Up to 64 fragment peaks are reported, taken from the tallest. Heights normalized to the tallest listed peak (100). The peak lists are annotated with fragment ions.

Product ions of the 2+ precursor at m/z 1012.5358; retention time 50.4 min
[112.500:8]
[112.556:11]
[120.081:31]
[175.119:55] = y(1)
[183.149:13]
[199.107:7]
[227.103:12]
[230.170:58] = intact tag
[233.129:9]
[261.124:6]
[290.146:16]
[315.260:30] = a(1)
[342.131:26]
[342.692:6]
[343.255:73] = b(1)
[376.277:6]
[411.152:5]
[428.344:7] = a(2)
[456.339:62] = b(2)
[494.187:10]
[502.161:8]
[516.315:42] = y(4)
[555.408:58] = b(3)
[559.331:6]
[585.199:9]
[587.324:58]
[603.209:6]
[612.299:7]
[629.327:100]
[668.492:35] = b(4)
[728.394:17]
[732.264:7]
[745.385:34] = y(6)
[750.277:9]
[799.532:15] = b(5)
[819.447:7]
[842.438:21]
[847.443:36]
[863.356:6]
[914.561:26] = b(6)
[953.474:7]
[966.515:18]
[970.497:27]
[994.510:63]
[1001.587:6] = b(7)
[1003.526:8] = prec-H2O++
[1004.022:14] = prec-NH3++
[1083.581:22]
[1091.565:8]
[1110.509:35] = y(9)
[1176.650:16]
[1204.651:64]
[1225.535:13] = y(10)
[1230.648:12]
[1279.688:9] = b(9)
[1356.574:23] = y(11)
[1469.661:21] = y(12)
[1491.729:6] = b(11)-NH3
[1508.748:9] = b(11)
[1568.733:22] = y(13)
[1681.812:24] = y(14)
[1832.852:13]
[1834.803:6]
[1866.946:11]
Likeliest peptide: (tmt)-IIVIMDSYDNDLVER - 99%
PTMs: a TMT 6/10/11-plex tag on the N-terminus | Calculated monoisotopic mass: 2023.0499 Da | Share of listed intensity explained: 48% | Species: Rattus norvegicus | Order not shown by the fragments: Y8-D9, N10-D11, L12-E14

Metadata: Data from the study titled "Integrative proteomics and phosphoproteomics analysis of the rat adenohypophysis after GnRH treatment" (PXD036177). The sample was prepared from Rattus norvegicus. Experimental condition: material: adenohypophysis; multiplexed conditions: negative control and GnRH (gonadorelin) treated. For digestion, trypsin was used. Acquisition: HCD on Q Exactive HF.